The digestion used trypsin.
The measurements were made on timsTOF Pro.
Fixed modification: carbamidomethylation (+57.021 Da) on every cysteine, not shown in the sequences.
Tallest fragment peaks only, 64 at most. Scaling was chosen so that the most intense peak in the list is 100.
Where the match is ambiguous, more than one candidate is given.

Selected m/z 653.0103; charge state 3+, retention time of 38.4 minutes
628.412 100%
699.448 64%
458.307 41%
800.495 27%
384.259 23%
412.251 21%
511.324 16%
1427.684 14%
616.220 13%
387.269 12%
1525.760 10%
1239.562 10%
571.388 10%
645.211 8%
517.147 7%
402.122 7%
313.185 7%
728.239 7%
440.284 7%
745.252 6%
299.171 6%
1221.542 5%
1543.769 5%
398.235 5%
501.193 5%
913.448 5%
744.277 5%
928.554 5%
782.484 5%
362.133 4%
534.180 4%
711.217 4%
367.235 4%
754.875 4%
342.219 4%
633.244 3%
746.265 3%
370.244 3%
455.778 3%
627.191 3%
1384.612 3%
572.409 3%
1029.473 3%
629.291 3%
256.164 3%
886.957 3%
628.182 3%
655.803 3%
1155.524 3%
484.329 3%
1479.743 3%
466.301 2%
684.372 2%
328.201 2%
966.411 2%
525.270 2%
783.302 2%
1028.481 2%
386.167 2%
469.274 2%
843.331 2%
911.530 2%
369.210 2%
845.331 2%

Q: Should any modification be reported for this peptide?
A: Nope.

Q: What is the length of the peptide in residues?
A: 20 residues long.

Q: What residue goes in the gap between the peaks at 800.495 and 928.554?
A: Peak-to-peak difference 128.059; matches glutamine (Q), residue mass 128.059.

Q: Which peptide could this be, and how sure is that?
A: ALAGVTGDNDDQTAGIAIVR [0.90]

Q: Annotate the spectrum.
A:
256.164 b3
313.185 b4
370.244 y3-NH3
384.259 a5
387.269 y3
402.122 internal-GDND
412.251 b5
455.778 y9-H2O++
458.307 y4
571.388 y5
628.412 y6
699.448 y7
782.484 y8-H2O
800.495 y8
911.530 y9-NH3
928.554 y9

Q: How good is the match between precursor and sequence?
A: With a calculated m/z of 653.0044, the error comes to +9.1 ppm.

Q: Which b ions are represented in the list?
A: b3, b4 and b5.